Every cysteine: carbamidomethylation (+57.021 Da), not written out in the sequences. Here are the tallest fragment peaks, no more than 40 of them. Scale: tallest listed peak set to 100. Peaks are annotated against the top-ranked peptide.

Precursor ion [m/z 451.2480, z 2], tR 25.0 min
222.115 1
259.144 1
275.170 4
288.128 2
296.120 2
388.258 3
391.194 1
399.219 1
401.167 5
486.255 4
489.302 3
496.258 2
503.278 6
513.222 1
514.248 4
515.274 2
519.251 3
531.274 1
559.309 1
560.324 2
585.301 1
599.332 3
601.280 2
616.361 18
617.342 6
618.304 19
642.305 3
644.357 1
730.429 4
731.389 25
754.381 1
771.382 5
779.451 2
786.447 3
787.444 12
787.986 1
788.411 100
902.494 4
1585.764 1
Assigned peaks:
  275.170 y2+
  388.258 y3+
  399.219 b4+
  401.167 int. GLDD
  486.255 y4-NH3+
  503.278 y4+
  514.248 b5+
  601.280 y5-NH3+
  618.304 y5+
  731.389 y6+
  771.382 y7-NH3+
  788.411 y7+
ID: LGLDDLQK, probability 0.99
Modifications: none; Precursor error: -11.3 ppm; Intensity explained: 68%; Bond coverage: 6 of 7; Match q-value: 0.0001; From protein: Uncharacterized protein (PDIGIT_LOCUS3848, A0A9W4U6S4); Taxon: Periconia digitata; Residues whose order the peaks leave open: Q7-K8

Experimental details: The material is from Periconia digitata. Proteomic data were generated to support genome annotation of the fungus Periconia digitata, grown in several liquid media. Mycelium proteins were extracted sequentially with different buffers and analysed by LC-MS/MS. Conditions of this sample: strain: Y3 (CNCM I-4278); material: mycelium. Proteins were digested with trypsin. What were the spectra measured on? timsTOF Pro.